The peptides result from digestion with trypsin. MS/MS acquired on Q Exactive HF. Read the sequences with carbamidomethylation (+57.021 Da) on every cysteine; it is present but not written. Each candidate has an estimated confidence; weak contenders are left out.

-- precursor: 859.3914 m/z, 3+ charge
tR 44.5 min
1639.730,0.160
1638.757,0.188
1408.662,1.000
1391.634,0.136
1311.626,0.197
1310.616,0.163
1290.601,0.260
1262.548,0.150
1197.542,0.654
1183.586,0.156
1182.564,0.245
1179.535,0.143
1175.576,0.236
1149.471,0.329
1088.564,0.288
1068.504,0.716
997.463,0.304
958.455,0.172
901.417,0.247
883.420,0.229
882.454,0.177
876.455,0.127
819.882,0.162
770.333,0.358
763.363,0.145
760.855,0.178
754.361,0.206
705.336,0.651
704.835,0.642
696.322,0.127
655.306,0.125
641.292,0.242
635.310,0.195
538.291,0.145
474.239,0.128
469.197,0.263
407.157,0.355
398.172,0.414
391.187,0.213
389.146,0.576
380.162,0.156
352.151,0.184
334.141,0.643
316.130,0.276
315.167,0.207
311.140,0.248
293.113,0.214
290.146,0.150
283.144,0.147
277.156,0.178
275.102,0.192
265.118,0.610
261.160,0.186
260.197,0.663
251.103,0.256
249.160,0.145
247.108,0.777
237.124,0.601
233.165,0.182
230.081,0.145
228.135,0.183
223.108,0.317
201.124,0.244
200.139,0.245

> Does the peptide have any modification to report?
Negative.

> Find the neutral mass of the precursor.
2575.152 Da, found by subtracting 1.00728 from the m/z and multiplying the difference by 3.

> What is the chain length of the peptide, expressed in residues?
The peptide is 21 residues long.

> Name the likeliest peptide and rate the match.
YTSYFLYTEPENGEKSEYDLK
Chance of being right: 0.90

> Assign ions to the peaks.
223.108 = internal-SY-28 | 233.165 = internal-FL-28 | 237.124 = a_2 | 247.108 = b_2-18 | 249.160 = internal-LY-28 | 251.103 = internal-SY | 260.197 = y_2 | 261.160 = internal-FL | 265.118 = b_2 | 275.102 = internal-EY-18 | 277.156 = internal-LY | 283.144 = internal-YF-28 | 293.113 = internal-EY | 311.140 = internal-YF | 315.167 = internal-GEK | 334.141 = b_3-18 | 352.151 = b_3 | 380.162 = internal-SYF-18 | 398.172 = internal-SYF | 538.291 = y_4 | 655.306 = internal-PENGEK | 696.322 = y_12-17^2 | 704.835 = y_12^2 | 705.336 = y_12^2 M+1 | 754.361 = y_6 | 760.855 = y_13-17^2 | 819.882 = y_14^2 | 882.454 = y_7 | 901.417 = y_15^2 | 1068.504 = y_9 | 1182.564 = y_10 | 1311.626 = y_11 | 1391.634 = y_12-17 | 1408.662 = y_12 | 1638.757 = y_14

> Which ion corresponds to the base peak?
The peak at m/z 1408.662 comes from y_12, that is, the last 12 residues (PENGEKSEYDLK), charge 1+.

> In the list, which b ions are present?
b2 and b3.

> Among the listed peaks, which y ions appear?
y2, y4, y6, y7, y9, y10, y11, y12, y14 and y15.